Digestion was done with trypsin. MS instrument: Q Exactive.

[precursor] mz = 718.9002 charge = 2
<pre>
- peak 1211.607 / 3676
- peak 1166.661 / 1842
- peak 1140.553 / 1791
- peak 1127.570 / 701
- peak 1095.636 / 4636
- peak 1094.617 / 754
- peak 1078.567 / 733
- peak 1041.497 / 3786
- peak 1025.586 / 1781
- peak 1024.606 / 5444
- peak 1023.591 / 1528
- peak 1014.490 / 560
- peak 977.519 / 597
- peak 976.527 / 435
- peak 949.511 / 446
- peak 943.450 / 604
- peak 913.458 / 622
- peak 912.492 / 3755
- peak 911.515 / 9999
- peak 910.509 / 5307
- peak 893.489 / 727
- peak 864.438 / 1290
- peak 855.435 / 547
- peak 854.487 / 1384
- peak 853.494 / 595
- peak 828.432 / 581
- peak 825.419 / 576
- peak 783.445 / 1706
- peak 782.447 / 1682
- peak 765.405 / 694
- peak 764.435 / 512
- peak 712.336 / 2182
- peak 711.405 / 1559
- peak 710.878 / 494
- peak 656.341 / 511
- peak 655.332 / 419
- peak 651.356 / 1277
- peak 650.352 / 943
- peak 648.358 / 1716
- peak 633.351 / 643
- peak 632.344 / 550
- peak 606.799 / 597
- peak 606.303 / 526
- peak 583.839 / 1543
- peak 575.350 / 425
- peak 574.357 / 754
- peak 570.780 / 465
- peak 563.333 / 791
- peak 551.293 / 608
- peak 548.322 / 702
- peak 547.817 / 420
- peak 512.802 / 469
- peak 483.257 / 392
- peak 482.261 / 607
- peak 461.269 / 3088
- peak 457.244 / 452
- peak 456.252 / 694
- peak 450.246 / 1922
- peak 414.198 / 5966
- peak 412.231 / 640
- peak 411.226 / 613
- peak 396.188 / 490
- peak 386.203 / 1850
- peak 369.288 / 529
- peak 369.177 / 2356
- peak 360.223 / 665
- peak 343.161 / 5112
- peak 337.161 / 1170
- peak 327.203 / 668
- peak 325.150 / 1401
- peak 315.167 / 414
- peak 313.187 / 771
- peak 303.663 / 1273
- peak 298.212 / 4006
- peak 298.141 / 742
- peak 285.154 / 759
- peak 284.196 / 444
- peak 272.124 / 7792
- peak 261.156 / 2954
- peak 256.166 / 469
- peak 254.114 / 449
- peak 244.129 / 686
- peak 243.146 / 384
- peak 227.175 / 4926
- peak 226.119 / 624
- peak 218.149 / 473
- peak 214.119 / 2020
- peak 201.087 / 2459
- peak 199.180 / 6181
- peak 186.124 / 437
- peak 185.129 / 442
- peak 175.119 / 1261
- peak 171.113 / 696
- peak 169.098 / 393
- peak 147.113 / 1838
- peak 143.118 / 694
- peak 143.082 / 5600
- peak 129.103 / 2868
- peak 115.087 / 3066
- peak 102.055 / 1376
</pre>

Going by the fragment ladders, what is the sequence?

At charge 2+, a precursor m/z of 718.9002 gives a neutral mass of 1435.786 Da.

y series, C-terminal end first, starting from the mass of water plus a proton (19.018):
y1 147.113: +128.095 = K
y2 261.156: +114.043 = N
y3 360.223: +99.067 = V
y4 461.269: +101.046 = T
y5 574.357: +113.088 = L/I
y6 711.405: +137.048 = H
y7 782.447: +71.042 = A
y8 853.494: +71.047 = A
y9 910.509: +57.015 = G
y10 1023.591: +113.082 = L/I
y11 1094.617: +71.026 = A
Intact peptide (MH+) less the final y ion: 342.18 = a gap (could be R + W, in either order)

b ladder, starting at 1.007 for a proton, read from the N-terminus:
b2 143.082: +142.075 = a gap consistent with A + A
b3 272.124: +129.042 = E
b4 343.161: +71.037 = A
b5 414.198: +71.037 = A
b? 655.332: +241.134 = a gap (could be L/I + Q, in either order)
b? 976.527: +321.195 = a gap, not read here

These steps get as far as [142.075 Da]EAALGAAHLTVNK, leaving the gaps open. L = Leu or Ile.

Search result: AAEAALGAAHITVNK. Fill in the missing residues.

AA weighs 142.074, for the gap of 142.075.
The peptide's calculated mass is 1435.778 Da.

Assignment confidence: 0.99
Labelled peaks: 102.055: immonium E | 115.087: a2 | 129.103: y1-H2O | 143.082: b2 | 147.113: y1 | 243.146: y2-H2O | 244.129: a3 | 254.114: b3-H2O | 256.166: int AAL | 261.156: y2 | 272.124: b3 | 313.187: int AALG | 315.167: a4 | 325.150: b4-H2O | 337.161: int GAAH | 343.161: b4 | 360.223: y3 | 386.203: a5 | 396.188: b5-H2O | 414.198: b5 | 461.269: y4 | 547.817: y11^2 | 574.357: y5 | 655.332: b8 | 711.405: y6 | 764.435: y7-H2O | 782.447: y7 | 783.445: y7+i | 853.494: y8 | 893.489: y9-NH3 | 910.509: y9 | 976.527: b11 | 1023.591: y10 | 1094.617: y11